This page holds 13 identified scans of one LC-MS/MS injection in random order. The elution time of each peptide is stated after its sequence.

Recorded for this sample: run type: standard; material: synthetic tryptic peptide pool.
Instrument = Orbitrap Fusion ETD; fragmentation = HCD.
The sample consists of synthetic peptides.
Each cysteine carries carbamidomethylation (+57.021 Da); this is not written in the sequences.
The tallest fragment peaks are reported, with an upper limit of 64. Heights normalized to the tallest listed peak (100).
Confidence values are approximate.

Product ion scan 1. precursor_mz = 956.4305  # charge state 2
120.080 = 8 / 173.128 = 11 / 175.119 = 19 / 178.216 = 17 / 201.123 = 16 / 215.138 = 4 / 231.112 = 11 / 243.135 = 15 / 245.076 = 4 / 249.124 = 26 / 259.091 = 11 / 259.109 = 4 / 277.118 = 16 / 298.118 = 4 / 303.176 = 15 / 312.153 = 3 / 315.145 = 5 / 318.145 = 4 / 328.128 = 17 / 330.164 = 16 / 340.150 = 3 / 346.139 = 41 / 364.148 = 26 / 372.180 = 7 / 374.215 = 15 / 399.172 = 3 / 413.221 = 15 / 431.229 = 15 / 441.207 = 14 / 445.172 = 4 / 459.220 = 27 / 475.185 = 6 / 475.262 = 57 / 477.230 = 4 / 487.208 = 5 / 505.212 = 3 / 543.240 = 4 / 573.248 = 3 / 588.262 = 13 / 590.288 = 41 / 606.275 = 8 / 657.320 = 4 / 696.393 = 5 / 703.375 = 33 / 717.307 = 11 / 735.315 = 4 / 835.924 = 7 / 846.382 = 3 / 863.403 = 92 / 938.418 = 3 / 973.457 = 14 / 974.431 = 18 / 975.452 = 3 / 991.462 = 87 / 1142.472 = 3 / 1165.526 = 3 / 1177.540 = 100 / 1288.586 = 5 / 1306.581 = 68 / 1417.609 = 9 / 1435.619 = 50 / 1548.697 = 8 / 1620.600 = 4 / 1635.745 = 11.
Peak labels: immonium F 120.080 | internal-SL-CO 173.128 | y1 175.119 | internal-SL 201.123 | internal-LE-CO 215.138 | internal-LE 243.135 | a2 249.124 | internal-EE 259.091 | b2-H2O 259.109 | b2 277.118 | y2 303.176 | internal-SLE-H2O 312.153 | internal-WQ 315.145 | internal-SLE 330.164 | b3-H2O 346.139 | b3 364.148 | internal-LEE 372.180 | y3 374.215 | internal-EEW 445.172 | b4-H2O 459.220 | y4 475.262 | b4 477.230 | b5-H2O 588.262 | y5 590.288 | b5 606.275 | y6 703.375 | b6-H2O 717.307 | b6 735.315 | y7-NH3 846.382 | y7 863.403 | y8-H2O 973.457 | y8-NH3 974.431 | y8 991.462 | y9 1177.540 | y10-H2O 1288.586 | y10 1306.581 | y11-H2O 1417.609 | y11 1435.619 | y12 1548.697 | y13 1635.745
Ranked matches: {"EFSLEEWQCLDTAQR": "very high, 99%"}
Elution time: 45.0 minutes

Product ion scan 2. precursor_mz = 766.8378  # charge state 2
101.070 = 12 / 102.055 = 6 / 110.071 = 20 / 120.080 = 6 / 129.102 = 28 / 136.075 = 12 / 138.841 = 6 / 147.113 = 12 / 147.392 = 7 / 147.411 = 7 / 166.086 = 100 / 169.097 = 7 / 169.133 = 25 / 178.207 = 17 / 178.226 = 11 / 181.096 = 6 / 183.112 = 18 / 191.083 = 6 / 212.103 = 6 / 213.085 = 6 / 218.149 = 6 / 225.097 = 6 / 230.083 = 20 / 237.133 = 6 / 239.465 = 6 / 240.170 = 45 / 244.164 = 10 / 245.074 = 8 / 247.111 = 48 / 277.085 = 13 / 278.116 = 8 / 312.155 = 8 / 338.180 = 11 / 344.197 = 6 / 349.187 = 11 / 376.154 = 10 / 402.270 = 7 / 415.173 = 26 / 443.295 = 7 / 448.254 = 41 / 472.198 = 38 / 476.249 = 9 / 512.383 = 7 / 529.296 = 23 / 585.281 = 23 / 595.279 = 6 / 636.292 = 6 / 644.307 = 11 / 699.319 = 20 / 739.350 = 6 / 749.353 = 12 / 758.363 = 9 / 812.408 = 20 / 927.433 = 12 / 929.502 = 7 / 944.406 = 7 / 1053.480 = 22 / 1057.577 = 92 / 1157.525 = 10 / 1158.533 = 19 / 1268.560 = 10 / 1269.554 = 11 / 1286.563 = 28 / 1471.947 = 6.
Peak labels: immonium E 102.055 | immonium H 110.071 | b2-CH4SO 183.112 | b2 247.111 | y2 278.116 | b3-CH4SO 312.155 | b3 376.154 | y3 415.173 | y4 472.198 | y5 585.281 | y6 699.319 | y7 812.408 | y8 927.433 | y10 1157.525 | y11-H2O 1268.560 | y11-H2O isotope 1269.554 | y11 1286.563
Ranked matches: {"VM[+15.9949]ETEDLNLGHVC": "very high, 99%"}
Elution time: 31.7 minutes

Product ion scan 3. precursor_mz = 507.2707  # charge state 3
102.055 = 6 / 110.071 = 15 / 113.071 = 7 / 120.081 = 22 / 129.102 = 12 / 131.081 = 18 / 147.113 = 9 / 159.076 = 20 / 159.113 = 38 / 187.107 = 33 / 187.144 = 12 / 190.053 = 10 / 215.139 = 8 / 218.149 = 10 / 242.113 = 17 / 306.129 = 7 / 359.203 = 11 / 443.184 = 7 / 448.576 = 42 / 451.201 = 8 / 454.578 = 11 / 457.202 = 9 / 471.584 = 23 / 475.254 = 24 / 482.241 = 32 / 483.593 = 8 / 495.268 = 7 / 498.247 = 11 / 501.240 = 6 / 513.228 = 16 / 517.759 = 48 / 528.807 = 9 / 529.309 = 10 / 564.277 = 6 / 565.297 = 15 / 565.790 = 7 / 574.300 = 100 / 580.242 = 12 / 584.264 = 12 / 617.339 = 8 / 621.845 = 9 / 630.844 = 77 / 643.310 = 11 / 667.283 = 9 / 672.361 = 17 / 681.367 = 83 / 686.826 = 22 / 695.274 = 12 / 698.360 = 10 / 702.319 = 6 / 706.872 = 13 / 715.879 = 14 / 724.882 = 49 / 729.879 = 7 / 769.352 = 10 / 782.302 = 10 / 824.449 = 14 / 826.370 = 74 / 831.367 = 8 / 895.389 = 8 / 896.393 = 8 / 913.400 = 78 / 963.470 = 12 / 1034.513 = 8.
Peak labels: immonium E 102.055 | immonium H 110.071 | a2 131.081 | b2 159.076 | internal-TL-CO 187.144 | internal-TL 215.139 | b3-H2O 242.113 | y3 306.129 | y4 443.184 | y12^3 454.578 | y8^2 482.241 | y13^3 483.593 | y9^2 517.759 | y10-H2O^2 565.297 | y10-NH3^2 565.790 | y10^2 574.300 | y11^2 630.844 | y12-H2O^2 672.361 | y12^2 681.367 | y6 698.360 | y13-H2O^2 715.879 | y13^2 724.882 | y8 963.470 | y9 1034.513
Ranked matches: {"ASTLLAHQRVHTGE": "very high, 99%"}
Elution time: 16.9 minutes

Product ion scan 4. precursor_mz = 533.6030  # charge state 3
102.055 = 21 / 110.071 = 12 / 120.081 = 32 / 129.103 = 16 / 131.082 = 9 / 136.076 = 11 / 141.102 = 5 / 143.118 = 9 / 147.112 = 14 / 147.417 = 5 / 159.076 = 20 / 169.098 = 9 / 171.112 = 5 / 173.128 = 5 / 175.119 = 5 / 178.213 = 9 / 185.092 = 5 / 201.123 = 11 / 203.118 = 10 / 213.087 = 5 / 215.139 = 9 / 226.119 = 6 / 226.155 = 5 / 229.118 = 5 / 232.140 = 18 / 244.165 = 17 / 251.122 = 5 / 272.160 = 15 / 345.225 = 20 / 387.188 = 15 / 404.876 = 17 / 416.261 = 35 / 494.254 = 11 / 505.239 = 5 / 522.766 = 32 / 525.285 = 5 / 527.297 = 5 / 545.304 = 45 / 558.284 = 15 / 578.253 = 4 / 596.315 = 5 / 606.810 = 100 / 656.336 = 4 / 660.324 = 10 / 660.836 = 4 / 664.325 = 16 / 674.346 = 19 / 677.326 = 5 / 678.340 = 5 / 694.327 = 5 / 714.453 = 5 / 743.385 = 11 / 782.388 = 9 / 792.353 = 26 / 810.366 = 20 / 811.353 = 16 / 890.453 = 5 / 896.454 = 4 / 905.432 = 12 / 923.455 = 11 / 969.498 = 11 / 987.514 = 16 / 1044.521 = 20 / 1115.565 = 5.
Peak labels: immonium H 110.071 | immonium F 120.081 | y1-H2O 129.103 | a2 131.082 | internal-PA-CO 141.102 | internal-GL-CO 143.118 | y1 147.112 | b2 159.076 | internal-PA 169.098 | internal-GL 171.112 | internal-DP-CO 185.092 | internal-LD-CO 201.123 | internal-DP 213.087 | internal-PAG 226.119 | y2-H2O 226.155 | internal-LD 229.118 | y2 244.165 | b3 272.160 | b4 387.188 | y8^2 494.254 | y9^2 522.766 | y10^2 558.284 | y5 596.315 | y11^2 606.810 | y12^2 664.325 | y6 743.385 | y7 890.453 | y8-H2O 969.498 | y8 987.514 | y9 1044.521 | y10 1115.565
Ranked matches: {"TGLDPAGPFFHNTPK": "very high, 99%"}
Elution time: 35.7 minutes

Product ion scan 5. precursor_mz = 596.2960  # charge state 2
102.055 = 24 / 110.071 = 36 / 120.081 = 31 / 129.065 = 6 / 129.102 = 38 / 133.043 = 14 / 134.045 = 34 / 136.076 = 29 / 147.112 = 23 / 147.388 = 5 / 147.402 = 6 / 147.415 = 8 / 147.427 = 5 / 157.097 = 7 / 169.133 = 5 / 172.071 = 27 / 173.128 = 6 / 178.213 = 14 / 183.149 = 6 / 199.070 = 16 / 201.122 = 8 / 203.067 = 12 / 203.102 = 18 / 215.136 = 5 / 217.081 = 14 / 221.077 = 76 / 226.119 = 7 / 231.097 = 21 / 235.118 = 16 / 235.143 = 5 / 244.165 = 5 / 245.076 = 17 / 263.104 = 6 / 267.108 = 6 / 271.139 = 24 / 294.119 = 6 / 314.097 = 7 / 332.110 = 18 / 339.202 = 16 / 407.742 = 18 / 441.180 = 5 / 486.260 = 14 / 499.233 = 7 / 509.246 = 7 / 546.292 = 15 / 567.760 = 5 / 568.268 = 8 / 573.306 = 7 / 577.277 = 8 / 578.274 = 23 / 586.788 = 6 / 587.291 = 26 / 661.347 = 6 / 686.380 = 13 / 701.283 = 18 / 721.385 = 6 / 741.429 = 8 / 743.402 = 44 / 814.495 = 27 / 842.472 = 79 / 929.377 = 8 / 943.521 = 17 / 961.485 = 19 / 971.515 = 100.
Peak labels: immonium E 102.055 | internal-GV-CO 129.102 | y1 134.045 | internal-GV 157.097 | internal-SL-CO 173.128 | internal-ES-H2O 199.070 | internal-SL 201.122 | y2-H2O 203.067 | a2 203.102 | internal-ES 217.081 | y2 221.077 | b2 231.097 | y3-H2O 332.110 | parent-H2O^2 587.291 | b6 686.380 | b7 743.402 | b8 842.472 | a9 943.521 | y9 961.485 | b9 971.515
Ranked matches: {"TEVRSLGVESD": "very high, 99%"}
Elution time: 23.6 minutes

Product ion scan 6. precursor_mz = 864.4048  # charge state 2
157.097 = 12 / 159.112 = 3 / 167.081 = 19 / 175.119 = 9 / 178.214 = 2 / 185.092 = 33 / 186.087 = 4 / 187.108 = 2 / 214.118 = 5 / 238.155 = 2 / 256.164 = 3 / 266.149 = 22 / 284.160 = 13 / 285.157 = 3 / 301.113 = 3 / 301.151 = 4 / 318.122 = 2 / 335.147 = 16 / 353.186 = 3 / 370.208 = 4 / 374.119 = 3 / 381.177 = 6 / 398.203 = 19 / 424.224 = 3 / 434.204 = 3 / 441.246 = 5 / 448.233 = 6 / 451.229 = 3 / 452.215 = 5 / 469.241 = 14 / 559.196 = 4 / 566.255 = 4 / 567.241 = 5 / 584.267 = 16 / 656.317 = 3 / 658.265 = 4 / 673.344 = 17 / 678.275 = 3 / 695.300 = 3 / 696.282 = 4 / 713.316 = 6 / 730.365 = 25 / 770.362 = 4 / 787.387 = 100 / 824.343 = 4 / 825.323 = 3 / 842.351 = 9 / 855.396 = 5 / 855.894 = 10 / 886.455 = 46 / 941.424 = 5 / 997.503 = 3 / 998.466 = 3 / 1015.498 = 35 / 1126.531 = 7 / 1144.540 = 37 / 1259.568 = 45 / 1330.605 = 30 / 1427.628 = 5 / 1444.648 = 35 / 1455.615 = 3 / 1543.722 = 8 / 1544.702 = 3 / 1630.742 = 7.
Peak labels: a2 157.097 | internal-SV-CO 159.112 | b2-H2O 167.081 | y1 175.119 | b2 185.092 | internal-NA 186.087 | internal-SV 187.108 | internal-VN 214.118 | a3 256.164 | b3-H2O 266.149 | b3 284.160 | internal-VNA 285.157 | internal-NAD 301.113 | internal-SVN 301.151 | y2-NH3 318.122 | y2 335.147 | a4 370.208 | internal-DEE 374.119 | b4-NH3 381.177 | b4 398.203 | a5 441.246 | y3 448.233 | b5-H2O 451.229 | b5-NH3 452.215 | b5 469.241 | b6-H2O 566.255 | b6-NH3 567.241 | b6 584.267 | y5-NH3 656.317 | y5 673.344 | b7-H2O 695.300 | b7-NH3 696.282 | y6 730.365 | y7-NH3 770.362 | y7 787.387 | b8-H2O 824.343 | b8-NH3 825.323 | b8 842.351 | parent-H2O^2 855.396 | parent-NH3^2 855.894 | y8 886.455 | b9 941.424 | y9 1015.498 | y10-H2O 1126.531 | y10 1144.540 | y11 1259.568 | y12 1330.605 | y13-NH3 1427.628 | y13 1444.648 | y14 1543.722 | y14 isotope 1544.702 | y15 1630.742
Ranked matches: {"PSVNADEEVGGPQICR": "very high, 99%"}
Elution time: 26.3 minutes

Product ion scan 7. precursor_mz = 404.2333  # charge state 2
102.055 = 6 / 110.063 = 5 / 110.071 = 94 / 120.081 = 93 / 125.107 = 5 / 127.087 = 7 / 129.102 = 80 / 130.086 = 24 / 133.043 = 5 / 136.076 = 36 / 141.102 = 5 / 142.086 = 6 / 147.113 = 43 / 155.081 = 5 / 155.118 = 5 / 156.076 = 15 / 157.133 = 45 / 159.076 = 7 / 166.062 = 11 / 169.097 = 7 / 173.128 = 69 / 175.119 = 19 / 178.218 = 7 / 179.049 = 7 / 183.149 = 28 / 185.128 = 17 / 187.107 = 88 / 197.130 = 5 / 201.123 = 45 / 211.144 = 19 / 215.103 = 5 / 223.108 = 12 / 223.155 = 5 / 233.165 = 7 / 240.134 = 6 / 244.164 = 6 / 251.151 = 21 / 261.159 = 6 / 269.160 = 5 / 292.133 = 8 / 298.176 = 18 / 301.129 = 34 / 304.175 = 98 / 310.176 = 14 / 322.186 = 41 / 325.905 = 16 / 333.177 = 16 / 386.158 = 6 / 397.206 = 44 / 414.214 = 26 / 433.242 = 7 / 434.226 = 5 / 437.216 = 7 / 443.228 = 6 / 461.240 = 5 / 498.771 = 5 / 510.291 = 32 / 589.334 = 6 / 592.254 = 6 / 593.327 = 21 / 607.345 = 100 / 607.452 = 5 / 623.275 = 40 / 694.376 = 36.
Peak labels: y1-H2O 129.102 | y1-NH3 130.086 | immonium Y 136.076 | y1 147.113 | a2 173.128 | b2 201.123 | b3 298.176 | y5^2 304.175 | y2 310.176 | y3 397.206 | internal-PLSY 461.240 | y4 510.291 | y5-H2O 589.334 | y5 607.345 | y6 694.376
Ranked matches: {"LSPLSYK": "very high, 99%"}
Elution time: 27.3 minutes

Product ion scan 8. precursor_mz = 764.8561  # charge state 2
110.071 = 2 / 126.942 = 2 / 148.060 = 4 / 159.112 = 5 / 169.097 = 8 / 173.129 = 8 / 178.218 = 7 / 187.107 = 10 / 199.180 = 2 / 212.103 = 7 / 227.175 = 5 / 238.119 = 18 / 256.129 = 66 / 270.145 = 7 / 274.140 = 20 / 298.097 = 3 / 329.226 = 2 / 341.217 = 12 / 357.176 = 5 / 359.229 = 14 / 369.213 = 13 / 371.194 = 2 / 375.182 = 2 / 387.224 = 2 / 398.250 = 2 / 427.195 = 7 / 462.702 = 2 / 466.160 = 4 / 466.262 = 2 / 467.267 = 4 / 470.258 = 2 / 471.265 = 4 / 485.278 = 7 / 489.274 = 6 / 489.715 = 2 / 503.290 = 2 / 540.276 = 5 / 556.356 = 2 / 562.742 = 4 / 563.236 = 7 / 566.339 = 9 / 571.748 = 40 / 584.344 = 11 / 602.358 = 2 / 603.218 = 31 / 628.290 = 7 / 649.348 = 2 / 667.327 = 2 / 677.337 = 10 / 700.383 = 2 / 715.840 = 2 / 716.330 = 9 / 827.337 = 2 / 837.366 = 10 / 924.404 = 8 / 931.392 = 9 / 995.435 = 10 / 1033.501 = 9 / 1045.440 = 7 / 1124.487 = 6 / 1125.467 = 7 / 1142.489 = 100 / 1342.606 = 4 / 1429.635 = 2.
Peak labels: immonium H 110.071 | y1 148.060 | a2 159.112 | b2-H2O 169.097 | b2 187.107 | internal-PN 212.103 | b3-H2O 256.129 | b3 274.140 | internal-HC 298.097 | a4 359.229 | b4-H2O 369.213 | b4 387.224 | internal-PNSQ 427.195 | y4 466.160 | b5-H2O 466.262 | internal-PNSQI 540.276 | y10-H2O^2 562.742 | y10-NH3^2 563.236 | y10^2 571.748 | y5 603.218 | y11^2 628.290 | internal-PNSQIH 677.337 | y7-NH3 827.337 | y8 931.392 | y9 1045.440 | y10-H2O 1124.487 | y10-NH3 1125.467 | y10 1142.489 | y12 1342.606 | y13 1429.635
Ranked matches: {"VSSLPNSQIHCSAE": "very high, 99%"}
Elution time: 22.9 minutes

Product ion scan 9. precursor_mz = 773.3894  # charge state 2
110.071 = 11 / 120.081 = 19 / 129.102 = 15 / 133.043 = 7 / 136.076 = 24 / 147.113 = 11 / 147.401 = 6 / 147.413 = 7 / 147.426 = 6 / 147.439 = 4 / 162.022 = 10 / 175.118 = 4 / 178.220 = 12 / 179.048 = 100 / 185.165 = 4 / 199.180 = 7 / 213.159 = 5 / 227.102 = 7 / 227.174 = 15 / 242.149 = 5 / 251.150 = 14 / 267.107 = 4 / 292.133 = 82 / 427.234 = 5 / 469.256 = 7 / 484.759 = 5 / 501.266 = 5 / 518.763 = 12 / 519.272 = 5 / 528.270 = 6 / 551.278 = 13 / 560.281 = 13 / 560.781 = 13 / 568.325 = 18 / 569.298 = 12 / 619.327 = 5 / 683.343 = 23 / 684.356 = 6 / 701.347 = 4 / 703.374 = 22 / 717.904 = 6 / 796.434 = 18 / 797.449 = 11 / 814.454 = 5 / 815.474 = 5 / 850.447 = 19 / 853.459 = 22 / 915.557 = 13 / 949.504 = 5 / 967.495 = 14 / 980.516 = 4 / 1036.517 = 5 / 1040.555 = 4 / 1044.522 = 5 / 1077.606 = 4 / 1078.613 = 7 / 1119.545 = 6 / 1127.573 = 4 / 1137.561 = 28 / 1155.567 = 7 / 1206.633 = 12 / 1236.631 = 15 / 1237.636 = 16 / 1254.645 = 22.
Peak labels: immonium H 110.071 | immonium F 120.081 | immonium C(cam) 133.043 | y1 179.048 | internal-VI-CO 185.165 | internal-VI 213.159 | b2 251.150 | y2 292.133 | b8^2 427.234 | b4 469.256 | b10-H2O^2 518.763 | b10-H2O^2 isotope 519.272 | b5 568.325 | b6 683.343 | b6 isotope 684.356 | b7 796.434 | b7 isotope 797.449 | b8 853.459 | b9 967.495 | b10-H2O 1036.517 | a11 1127.573 | b11-H2O 1137.561 | b11 1155.567 | b12-H2O 1236.631 | b12-H2O isotope 1237.636 | b12 1254.645
Ranked matches: {"HLAFVDLGNSTVIC": "very high, 99%"}
Elution time: 45.3 minutes

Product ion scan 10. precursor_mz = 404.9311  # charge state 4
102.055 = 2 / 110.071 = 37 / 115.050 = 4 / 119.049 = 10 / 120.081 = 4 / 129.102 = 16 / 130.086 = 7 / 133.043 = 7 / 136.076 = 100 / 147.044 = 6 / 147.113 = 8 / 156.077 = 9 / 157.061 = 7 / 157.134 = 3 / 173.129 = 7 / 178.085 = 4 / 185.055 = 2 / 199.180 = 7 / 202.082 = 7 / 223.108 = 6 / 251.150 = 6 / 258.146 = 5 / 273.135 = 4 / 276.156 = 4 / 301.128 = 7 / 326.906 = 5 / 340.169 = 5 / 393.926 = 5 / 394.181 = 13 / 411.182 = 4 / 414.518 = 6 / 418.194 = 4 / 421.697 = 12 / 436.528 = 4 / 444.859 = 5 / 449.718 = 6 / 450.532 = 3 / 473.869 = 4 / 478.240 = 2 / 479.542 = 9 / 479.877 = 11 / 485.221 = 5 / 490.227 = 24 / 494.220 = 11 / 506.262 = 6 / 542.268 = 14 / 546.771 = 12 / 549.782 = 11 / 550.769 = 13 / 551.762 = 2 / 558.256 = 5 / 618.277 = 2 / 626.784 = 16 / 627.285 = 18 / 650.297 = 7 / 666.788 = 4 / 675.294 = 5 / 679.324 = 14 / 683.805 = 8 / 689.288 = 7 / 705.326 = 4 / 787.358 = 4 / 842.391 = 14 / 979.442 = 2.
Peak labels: immonium E 102.055 | immonium H 110.071 | immonium C(cam) 133.043 | immonium Y 136.076 | y1 156.077 | internal-SN 202.082 | a2 223.108 | internal-LH 251.150 | internal-HY-CO 273.135 | internal-HY 301.128 | y5^2 340.169 | internal-CLH 411.182 | y9^3 418.194 | y6^2 421.697 | y11^3 485.221 | y7^2 490.227 | y4 542.268 | y8^2 546.771 | y9-NH3^2 618.277 | y9^2 626.784 | y9^2 isotope 627.285 | y10-NH3^2 675.294 | y5 679.324 | y10^2 683.805 | y6 842.391 | y7 979.442
Ranked matches: {"YSNCLHYHERTH": "very high, 99%"}
Elution time: 13.0 minutes

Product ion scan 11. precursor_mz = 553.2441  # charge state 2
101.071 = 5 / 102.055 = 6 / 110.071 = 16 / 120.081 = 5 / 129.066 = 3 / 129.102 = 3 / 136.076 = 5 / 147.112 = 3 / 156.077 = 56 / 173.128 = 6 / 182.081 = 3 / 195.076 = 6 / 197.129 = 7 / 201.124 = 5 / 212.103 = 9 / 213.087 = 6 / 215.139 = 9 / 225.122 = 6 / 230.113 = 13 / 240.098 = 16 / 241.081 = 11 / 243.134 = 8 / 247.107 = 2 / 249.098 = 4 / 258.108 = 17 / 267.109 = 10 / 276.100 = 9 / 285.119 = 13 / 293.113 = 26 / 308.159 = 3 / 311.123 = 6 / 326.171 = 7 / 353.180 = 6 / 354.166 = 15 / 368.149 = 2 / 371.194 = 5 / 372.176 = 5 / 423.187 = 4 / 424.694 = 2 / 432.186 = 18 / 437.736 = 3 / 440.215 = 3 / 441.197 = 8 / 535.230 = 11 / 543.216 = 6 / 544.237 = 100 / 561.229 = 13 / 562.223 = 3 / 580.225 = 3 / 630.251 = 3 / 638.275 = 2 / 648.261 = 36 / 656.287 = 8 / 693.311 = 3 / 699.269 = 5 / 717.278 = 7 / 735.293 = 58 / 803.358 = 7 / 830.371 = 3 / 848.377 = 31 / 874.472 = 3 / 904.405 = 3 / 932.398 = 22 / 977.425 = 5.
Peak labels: a1 101.071 | immonium E 102.055 | immonium H 110.071 | immonium F 120.081 | y1 156.077 | internal-LS-CO 173.128 | internal-LS 201.124 | internal-EL-CO 215.139 | internal-EL-H2O 225.122 | a2 230.113 | b2-H2O 240.098 | b2-NH3 241.081 | internal-EL 243.134 | b2 258.108 | y2-H2O 267.109 | y2 285.119 | b3-H2O 353.180 | b3-NH3 354.166 | y6^2 368.149 | b3 371.194 | y7^2 424.694 | y3 432.186 | b4-H2O 440.215 | b4-NH3 441.197 | y4-H2O 543.216 | parent-H2O^2 544.237 | y4 561.229 | y5-H2O 630.251 | y5 648.261 | b6-H2O 656.287 | y6-H2O 717.278 | y6 735.293 | b7-H2O 803.358 | y7-H2O 830.371 | y7 848.377 | b8-H2O 932.398 | y8 977.425
Ranked matches: {"QELSSEFEH": "very high, 99%"}
Elution time: 25.5 minutes

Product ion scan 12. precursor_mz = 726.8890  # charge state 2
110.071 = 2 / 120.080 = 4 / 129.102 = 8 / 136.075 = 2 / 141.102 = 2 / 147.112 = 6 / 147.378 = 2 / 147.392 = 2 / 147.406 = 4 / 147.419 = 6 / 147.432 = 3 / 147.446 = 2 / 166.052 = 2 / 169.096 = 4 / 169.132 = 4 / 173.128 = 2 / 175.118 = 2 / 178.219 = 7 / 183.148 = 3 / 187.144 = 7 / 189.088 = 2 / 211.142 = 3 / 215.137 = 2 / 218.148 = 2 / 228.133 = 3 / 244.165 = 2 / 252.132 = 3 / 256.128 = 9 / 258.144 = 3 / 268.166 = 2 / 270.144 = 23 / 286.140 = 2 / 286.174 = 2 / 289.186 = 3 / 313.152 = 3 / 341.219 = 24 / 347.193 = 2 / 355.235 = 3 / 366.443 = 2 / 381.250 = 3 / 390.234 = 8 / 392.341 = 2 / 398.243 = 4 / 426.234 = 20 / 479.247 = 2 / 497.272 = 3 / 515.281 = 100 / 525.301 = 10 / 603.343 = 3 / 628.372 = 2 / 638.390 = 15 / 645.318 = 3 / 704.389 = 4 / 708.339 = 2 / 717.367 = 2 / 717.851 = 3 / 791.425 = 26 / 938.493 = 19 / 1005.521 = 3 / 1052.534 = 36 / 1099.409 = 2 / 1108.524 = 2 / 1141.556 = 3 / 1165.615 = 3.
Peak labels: immonium F 120.080 | y1-H2O 129.102 | y1 147.112 | b2-H2O 169.096 | internal-TI-CO 187.144 | internal-ST 189.088 | internal-TI 215.137 | y2 218.148 | internal-IN 228.133 | b3-H2O 270.144 | y3 289.186 | y4 390.234 | b5-H2O 497.272 | b5 515.281 | y6 603.343 | b6-NH3 645.318 | y7 704.389 | y8 791.425 | y9 938.493 | y10 1052.534 | y11 1165.615
Ranked matches: {"VSTINFSTNVTAAK": "very high, 99%"}
Elution time: 32.9 minutes

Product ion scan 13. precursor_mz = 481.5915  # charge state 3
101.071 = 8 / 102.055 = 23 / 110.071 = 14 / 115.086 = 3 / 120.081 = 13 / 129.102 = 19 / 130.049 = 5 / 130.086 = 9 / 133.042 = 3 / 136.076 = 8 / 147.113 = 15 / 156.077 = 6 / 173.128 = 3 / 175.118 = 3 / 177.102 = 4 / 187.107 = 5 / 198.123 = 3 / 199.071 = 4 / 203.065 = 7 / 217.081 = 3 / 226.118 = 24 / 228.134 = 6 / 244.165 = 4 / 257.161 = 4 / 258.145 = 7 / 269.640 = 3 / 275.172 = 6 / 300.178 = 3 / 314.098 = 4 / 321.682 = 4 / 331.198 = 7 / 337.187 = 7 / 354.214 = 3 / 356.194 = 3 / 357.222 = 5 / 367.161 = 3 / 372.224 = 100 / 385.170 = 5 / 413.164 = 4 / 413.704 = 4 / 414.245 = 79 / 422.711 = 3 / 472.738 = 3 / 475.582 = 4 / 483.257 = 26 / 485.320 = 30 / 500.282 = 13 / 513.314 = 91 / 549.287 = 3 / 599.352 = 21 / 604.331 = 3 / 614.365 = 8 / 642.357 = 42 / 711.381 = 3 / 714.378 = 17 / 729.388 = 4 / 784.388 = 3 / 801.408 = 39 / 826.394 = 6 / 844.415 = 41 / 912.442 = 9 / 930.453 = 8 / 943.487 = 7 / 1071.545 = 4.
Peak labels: immonium Q 101.071 | immonium E 102.055 | y1-H2O 129.102 | y1-NH3 130.086 | y1 147.113 | internal-QP-CO 198.123 | internal-ES-H2O 199.071 | internal-SD 203.065 | internal-ES 217.081 | internal-QP 226.118 | internal-VQ 228.134 | b5^2 257.161 | y2-NH3 258.145 | y2 275.172 | y5^2 300.178 | b6^2 321.682 | y3-H2O 354.214 | b7-H2O^2 356.194 | b3 357.222 | y3 372.224 | b8-H2O^2 413.704 | b4 414.245 | b8^2 422.711 | parent-H2O^3 475.582 | y4-NH3 483.257 | a5 485.320 | y4 500.282 | b5 513.314 | y5 599.352 | a6 614.365 | b6 642.357 | b7-H2O 711.381 | y6 714.378 | b7 729.388 | y7-NH3 784.388 | y7 801.408 | b8 844.415 | y8-H2O 912.442 | y8 930.453 | b9 943.487 | b10 1071.545
Ranked matches: {"RSLGVESDVQPQK": "very high, 99%"}
Elution time: 19.1 minutes